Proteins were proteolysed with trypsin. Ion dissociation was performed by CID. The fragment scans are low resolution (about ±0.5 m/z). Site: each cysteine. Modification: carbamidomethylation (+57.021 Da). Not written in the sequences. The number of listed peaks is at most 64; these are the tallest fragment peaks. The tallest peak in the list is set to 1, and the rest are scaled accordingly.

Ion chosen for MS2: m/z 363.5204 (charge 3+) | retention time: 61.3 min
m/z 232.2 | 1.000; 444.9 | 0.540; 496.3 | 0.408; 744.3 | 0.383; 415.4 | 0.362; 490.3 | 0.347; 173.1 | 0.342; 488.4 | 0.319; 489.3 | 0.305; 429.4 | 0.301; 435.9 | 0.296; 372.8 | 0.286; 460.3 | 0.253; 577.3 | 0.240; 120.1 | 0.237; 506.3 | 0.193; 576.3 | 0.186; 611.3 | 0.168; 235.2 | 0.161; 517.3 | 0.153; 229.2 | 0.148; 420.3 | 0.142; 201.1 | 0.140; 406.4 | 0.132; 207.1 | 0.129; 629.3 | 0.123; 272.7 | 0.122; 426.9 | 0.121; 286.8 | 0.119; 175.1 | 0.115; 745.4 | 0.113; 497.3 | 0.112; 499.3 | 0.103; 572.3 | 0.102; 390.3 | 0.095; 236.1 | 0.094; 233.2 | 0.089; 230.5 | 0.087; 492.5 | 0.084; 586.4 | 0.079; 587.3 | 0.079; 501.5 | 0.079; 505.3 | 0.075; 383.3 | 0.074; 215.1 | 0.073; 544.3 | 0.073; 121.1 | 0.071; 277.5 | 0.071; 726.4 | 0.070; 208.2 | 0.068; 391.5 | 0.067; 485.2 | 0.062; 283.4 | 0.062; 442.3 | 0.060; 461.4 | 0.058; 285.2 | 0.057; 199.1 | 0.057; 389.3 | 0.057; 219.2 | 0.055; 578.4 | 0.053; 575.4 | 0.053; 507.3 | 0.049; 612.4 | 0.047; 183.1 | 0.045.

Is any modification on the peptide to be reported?
No, none to report.

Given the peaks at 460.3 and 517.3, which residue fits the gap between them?
The gap amounts to 57.0; the matching residue is glycine (G) at residue mass 57.0.

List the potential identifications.
#1 SIHFSGDLGR, 99%

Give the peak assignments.
175.1: y1+
232.2: y2+
460.3: y4+
517.3: y5+
444.9: y8++
501.5: y9++
201.1: b2+
485.2: b4+
572.3: b5+
286.8: b5++
629.3: b6+
744.3: b7+
372.8: b7++
429.4: b8++
215.1: y2-NH3+
442.3: y4-H2O+
499.3: y5-H2O+
435.9: y8-H2O++
492.5: y9-H2O++
183.1: b2-H2O+
611.3: b6-H2O+
726.4: b7-H2O+
420.3: b8-H2O++
173.1: a2+
120.1: imm(F)
461.4: y4+ M+1
612.4: b6-H2O+ M+1
745.4: b7+ M+1